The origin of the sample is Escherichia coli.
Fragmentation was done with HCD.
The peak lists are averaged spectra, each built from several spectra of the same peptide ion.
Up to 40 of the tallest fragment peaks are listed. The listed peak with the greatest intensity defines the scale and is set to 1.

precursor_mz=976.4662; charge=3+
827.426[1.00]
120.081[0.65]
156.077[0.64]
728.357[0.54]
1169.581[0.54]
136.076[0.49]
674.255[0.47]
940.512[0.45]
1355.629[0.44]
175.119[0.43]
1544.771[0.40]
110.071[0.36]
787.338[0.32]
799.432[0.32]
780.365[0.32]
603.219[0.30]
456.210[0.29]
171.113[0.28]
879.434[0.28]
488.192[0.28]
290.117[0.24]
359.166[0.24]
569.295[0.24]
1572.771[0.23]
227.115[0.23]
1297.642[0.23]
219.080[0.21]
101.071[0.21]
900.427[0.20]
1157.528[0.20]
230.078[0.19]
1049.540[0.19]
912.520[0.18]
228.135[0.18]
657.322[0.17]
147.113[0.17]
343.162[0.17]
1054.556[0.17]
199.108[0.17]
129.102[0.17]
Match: EREELAVINDQFGAPTGAELLADC(cam)TAH
Probability correct: 0.99
PTMs: carbamidomethylation on C24 | Elemental formula: C124H195N35O45S | Monoisotopic mass: 2926.3767 Da | Intensity explained: 79%
Annotated peaks:
827.43 → b7
120.08 → imm. F
156.08 → y1
728.36 → b6
1169.58 → b10
674.26 → y6
940.51 → b8
1355.63 → y13
1544.77 → a14
110.07 → imm. H
787.34 → y7
799.43 → a7
603.22 → y5
456.21 → int PTGAE
171.11 → int AV
488.19 → y4
569.30 → int PTGAEL
1572.77 → b14
227.12 → y2
1297.64 → b11
101.07 → imm. Q
900.43 → y8
1157.53 → y11
230.08 → int ND
912.52 → a8
228.14 → int IN
657.32 → b5
343.16 → int IND
1054.56 → b9
199.11 → int PT